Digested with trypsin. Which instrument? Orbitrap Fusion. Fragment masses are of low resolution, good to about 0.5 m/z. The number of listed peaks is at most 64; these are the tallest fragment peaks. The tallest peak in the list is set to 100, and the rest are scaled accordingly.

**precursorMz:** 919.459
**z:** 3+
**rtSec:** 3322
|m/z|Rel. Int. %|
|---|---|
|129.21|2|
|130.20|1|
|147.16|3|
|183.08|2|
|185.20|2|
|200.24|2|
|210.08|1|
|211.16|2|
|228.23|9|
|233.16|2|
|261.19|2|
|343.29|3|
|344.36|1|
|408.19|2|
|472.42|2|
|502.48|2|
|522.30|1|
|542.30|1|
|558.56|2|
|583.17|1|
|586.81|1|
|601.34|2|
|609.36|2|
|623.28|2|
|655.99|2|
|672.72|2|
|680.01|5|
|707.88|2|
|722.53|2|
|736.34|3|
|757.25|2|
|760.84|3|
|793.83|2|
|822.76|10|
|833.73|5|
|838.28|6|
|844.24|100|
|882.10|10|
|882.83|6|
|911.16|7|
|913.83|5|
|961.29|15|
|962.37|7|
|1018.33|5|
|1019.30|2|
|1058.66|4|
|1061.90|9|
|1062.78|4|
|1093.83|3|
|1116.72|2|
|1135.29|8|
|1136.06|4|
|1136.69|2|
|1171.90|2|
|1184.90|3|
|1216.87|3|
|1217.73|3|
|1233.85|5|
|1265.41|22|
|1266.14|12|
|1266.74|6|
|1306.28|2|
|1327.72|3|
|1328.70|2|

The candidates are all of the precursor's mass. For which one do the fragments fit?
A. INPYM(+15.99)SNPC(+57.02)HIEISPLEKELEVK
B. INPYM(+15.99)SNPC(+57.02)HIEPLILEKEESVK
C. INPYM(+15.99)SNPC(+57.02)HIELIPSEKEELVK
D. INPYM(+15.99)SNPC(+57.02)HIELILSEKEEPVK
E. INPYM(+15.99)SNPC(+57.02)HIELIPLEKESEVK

D, peptide INPYM(+15.99)SNPC(+57.02)HIELILSEKEEPVK. Matches among the b and y ions: 16 for A, 14 for B, 17 for C, 20 for D and 18 for E.

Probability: 99%
Assigned peaks:
ion	m/z
y1	147.16
y3	343.29
y9	1058.66
y16++	961.29
y17++	1018.33
y18++	1061.90
y19++	1135.29
y20++	1216.87
y21++	1265.41
y21+++	844.24
y22+++	882.10
b2	228.23
b2-NH3	211.16